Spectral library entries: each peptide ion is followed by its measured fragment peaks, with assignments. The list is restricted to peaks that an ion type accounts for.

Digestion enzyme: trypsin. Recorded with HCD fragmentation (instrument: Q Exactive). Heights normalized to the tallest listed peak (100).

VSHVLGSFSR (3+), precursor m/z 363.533
86.097	100	Imm-L/I
110.072	13	Imm-H
120.081	47	Imm-F
158.093	8	y1-17
175.119	52	y1
225.099	24	internal-SH
258.143	7	internal-LGS
262.151	21	y2
306.156	4	b3-18
324.167	25	b3
409.219	18	y3
423.235	7	b4
486.257	25	y9-18^2
495.264	7	y9^2
496.252	8	y4
553.273	22	y5
666.358	11	y6
765.423	8	y7
P(correct): 0.99

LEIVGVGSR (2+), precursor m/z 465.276
72.082	20	Imm-V
84.045	7	Imm-E-18
86.097	100	Imm-L/I
102.056	7	Imm-E
175.119	14	y1
185.165	8	internal-IV-28
213.160	4	internal-IV
215.139	26	a2
243.134	43	b2
262.152	5	y2
319.173	5	y3
356.219	9	b3
475.263	29	y5
574.331	24	y6
687.416	25	y7
816.463	4	y8
P(correct): 0.99

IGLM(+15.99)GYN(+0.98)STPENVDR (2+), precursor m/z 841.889
136.076	16	Imm-Y
171.113	12	b2
175.119	29	y1
284.197	29	b3
290.146	14	y2
318.149	21	internal-GLM(+15.99)
329.146	12	internal-NVD
341.147	10	internal-PEN
431.231	28	b4
503.258	14	y4
587.320	12	b6-64
623.324	13	a6
651.317	13	b6
700.294	11	y12^2
729.353	67	y6
766.347	10	b7
809.889	26	precursor-64^2
830.400	30	y7
832.885	41	precursor-18^2
917.432	42	y8
1032.458	100	y9
1195.525	18	y10
1252.545	62	y11
P(correct): 0.99